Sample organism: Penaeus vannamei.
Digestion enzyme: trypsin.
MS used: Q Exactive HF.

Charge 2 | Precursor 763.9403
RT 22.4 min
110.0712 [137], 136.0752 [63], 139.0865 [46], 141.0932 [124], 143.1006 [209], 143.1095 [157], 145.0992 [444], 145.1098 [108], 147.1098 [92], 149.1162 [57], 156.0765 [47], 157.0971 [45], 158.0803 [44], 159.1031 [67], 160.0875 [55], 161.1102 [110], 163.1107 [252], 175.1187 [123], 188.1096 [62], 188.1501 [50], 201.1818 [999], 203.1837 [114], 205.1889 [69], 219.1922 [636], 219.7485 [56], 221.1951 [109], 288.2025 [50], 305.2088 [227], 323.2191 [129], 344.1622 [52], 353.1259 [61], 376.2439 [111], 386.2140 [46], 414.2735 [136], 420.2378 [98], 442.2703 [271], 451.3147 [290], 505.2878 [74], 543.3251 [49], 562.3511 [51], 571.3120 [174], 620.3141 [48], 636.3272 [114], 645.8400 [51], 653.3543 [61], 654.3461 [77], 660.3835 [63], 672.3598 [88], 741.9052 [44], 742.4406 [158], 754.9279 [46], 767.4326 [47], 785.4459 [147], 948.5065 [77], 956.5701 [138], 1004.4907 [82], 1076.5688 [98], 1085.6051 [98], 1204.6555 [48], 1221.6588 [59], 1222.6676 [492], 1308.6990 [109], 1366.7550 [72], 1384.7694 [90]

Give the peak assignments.
y1 at 451.3147; y3 at 742.4406; y5 at 956.5701; y6 at 1085.6051; b1 at 442.2703; b2 at 571.3120; b3 at 672.3598; b4 at 785.4459; b5 at 948.5065; b6 at 1076.5688; y2-NH3 at 562.3511; b3-H2O at 654.3461; b4-H2O at 767.4326; a1 at 414.2735; a2 at 543.3251; parent-H2O^2+ at 754.9279; imm H at 110.0712; imm Y at 136.0752

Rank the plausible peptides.
(+304.21)-HETLYQK(+304.21) (prob. 0.99)

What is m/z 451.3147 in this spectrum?
The peak at m/z 451.3147 is assigned to y1, which represents the last residue (K), charge 1+.

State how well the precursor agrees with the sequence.
theoretical_mz=763.9430; error=-3.5 ppm.

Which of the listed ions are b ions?
b1, b2, b3, b4, b5 and b6.